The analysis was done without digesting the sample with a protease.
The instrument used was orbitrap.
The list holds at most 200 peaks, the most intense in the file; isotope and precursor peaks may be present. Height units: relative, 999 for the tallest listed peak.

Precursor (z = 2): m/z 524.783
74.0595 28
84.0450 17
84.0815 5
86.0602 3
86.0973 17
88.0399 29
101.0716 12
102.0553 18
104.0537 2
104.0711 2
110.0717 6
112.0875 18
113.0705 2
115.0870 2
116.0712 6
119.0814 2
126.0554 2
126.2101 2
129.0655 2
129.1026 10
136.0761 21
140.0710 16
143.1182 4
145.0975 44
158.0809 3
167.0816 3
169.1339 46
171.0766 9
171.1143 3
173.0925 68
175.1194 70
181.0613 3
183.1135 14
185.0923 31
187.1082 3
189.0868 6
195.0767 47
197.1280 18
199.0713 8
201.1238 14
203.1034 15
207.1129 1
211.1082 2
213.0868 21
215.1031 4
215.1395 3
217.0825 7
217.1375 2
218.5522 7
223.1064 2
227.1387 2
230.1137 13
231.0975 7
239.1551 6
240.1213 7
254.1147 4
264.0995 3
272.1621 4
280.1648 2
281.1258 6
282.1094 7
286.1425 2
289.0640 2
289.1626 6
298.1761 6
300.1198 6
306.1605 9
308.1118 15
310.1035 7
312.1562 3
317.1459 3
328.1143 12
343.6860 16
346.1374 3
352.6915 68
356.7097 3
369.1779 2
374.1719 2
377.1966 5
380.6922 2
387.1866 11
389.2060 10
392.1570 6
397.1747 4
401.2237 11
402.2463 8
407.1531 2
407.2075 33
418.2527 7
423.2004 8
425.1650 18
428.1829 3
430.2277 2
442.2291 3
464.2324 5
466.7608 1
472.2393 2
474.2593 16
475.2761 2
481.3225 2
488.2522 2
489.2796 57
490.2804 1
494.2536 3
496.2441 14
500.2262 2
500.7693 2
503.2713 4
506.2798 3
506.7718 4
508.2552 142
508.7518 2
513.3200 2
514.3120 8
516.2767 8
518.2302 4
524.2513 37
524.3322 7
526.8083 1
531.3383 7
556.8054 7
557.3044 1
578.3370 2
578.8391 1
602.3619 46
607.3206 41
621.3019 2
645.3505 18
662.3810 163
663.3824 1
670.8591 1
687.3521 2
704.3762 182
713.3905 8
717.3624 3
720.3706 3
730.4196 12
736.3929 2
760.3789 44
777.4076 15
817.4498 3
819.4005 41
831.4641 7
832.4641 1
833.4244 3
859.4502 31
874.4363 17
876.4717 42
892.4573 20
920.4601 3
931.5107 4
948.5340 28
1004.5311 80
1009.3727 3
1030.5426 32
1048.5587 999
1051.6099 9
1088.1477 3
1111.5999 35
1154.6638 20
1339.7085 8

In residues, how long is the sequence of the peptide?
It has 9 residues.

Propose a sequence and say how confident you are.
TAVDMISRR, probability 0.99

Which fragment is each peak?
mz,ion
1048.5587,p
662.3810,y5
175.1194,y1
173.0925,b2
760.3789,y6-NH3
145.0975,a2
876.4717,y7
859.4502,y7-NH3
88.0399,imm D
74.0595,a1
112.0875,imm R-NH3
645.3505,y5-NH3
86.0973,imm L/I
874.4363,b8
474.2593,y8²⁺
777.4076,y6
401.2237,y3-NH3
387.1866,b4
389.2060,y6²⁺
514.3120,y4-NH3
516.2767,p-NH3²⁺
418.2527,y3
531.3383,y4
272.1621,b3
518.2302,b5
369.1779,b4-H2O
430.2277,y7-NH3²⁺
104.0537,imm M
513.3200,y4-H2O
380.6922,y6-NH3²⁺
286.1425,int(AVD)
500.2262,b5-H2O
663.3824,y5 iso1
Probable second peptide in the scan: ETDPVTTMR [z=2] - b2 231.0975, y2 306.1605, y3 407.2075, y4 508.2552, y5 607.3206, y6 704.3762, y7 819.4005